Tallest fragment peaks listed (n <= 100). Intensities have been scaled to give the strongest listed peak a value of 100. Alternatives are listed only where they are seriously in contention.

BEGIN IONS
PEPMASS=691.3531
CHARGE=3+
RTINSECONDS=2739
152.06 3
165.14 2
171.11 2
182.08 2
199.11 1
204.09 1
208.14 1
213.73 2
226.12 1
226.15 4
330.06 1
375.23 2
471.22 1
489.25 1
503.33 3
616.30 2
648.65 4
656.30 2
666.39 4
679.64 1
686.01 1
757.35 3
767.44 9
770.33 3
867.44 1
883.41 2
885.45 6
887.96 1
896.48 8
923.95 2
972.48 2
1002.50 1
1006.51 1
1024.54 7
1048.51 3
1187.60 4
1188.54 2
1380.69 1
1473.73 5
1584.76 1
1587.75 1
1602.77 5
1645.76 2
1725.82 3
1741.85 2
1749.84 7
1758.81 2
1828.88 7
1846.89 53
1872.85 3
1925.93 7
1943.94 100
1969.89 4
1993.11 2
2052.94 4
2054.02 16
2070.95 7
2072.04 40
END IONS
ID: KPPFEANTYQETYKRIS (near certain, 99%)
Modified residues: none | Bond coverage: 12 of 16 | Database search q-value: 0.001 | Source protein: Aurora kinase A (AURKA, O14965)
Fragment matches:
| m/z | ion |
|---|---|
| 208.14 | b(2)-H2O |
| 226.15 | b(2) |
| 375.23 | y(3) |
| 471.22 | internal PPFE |
| 503.33 | y(4) |
| 616.30 | y(15)+++ |
| 648.65 | y(16)+++ |
| 656.30 | internal PPFEAN |
| 666.39 | y(5) |
| 767.44 | y(6) |
| 867.44 | b(8)-H2O |
| 885.45 | b(8) |
| 896.48 | y(7) |
| 923.95 | y(15)++ |
| 972.48 | y(16)++ |
| 1024.54 | y(8) |
| 1048.51 | b(9) |
| 1187.60 | y(9) |
| 1473.73 | y(12) |
| 1584.76 | y(13)-H2O |
| 1602.77 | y(13) |
| 1749.84 | y(14) |
| 1828.88 | y(15)-H2O |
| 1846.89 | y(15) |
| 1925.93 | y(16)-H2O |
| 1943.94 | y(16) |
| 2072.04 | precursor |

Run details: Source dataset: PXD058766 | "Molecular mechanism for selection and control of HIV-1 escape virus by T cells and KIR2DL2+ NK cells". Species listed for the study: Homo sapiens and Human immunodeficiency virus 1. HLA class I-peptide complexes immunoprecipitated with W6/32 from infected cells, acid-eluted, RP-HPLC pre-fractionated into odd/even pools; nanoLC C18 60 min gradient, Q Exactive HF-X DDA, HCD. Sample conditions: strain: CD4.221-C*12:02; material: B lymphoblastoid cells; treatment: HIV-1 NL4-3 infection; genotype: virus wild type; time: 3 days post infection; extract: HLA class I peptides (W6/32 immunoprecipitation); fraction: odd fraction pool. The workflow contained no protease digestion step.